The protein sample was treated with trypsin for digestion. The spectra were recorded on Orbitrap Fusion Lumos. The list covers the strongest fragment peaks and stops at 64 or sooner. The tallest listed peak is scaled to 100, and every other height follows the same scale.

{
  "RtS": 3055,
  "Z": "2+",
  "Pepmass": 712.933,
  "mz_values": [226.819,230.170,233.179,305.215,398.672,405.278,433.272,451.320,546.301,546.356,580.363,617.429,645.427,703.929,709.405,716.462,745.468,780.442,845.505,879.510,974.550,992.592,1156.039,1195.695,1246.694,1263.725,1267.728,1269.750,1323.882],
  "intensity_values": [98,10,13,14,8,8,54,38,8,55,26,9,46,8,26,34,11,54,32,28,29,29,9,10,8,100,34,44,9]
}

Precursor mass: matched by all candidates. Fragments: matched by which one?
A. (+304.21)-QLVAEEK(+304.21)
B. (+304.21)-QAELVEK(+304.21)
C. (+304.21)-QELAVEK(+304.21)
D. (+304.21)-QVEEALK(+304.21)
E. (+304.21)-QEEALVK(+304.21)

(+304.21)-QLVAEEK(+304.21), option A.

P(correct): 99%
What each peak is: 305.215: intact tag, 405.278: a_1, 433.272: b_1, 451.320: y_1, 546.356: b_2, 580.363: y_2, 617.429: a_3, 645.427: b_3, 703.929: parent-H2O²⁺, 709.405: y_3, 716.462: b_4, 780.442: y_4, 845.505: b_5, 879.510: y_5, 974.550: b_6, 992.592: y_6